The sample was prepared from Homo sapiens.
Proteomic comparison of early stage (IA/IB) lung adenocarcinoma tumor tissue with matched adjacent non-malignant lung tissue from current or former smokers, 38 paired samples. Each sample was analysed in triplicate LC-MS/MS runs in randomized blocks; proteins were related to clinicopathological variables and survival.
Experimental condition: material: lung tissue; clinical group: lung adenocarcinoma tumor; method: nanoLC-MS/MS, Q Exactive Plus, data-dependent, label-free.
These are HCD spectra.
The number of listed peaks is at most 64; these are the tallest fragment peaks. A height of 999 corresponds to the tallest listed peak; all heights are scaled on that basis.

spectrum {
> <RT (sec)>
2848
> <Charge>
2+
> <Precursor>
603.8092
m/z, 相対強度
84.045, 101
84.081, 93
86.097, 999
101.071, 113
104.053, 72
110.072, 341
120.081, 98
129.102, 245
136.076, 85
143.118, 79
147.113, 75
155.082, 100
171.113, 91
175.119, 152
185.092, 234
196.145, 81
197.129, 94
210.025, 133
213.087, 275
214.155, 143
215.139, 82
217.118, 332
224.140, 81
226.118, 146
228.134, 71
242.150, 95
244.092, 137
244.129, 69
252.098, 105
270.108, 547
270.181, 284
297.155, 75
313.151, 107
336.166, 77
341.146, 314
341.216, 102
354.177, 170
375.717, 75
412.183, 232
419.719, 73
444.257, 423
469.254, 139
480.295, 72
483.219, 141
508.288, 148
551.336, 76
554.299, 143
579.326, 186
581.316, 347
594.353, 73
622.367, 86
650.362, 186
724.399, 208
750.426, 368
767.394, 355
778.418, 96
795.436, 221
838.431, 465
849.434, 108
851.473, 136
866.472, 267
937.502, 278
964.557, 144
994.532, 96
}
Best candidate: DPGAAAGLSLHPT (prob. 0.99)
PTMs: none
Error: -0.2 ppm
Share of listed intensity explained: 49%
Bond coverage: 7 of 12
From protein: Laminin subunit alpha-3 (LAMA3, Q16787)
Taxon: Homo sapiens
Stretches of unproven order: D1-P2, G7-L10, P12-T13
Matched peaks: Imm-L/I 86.097; Imm-H 110.072; internal GL-CO 143.118; internal PG 155.082; internal GL 171.113; a2+ 185.092; b2+ 213.087; y2+ 217.118; internal PGA 226.118; internal AGL 242.150; b3-H2O+ 252.098; b3+ 270.108; internal PGAA 297.155; a4+ 313.151; y3-H2O+ 336.166; b4+ 341.146; y3+ 354.177; b5+ 412.183; y10++ 469.254; b6+ 483.219; y7+ 724.399; y8+ 795.436; y9+ 866.472; y10+ 937.502; y11+ 994.532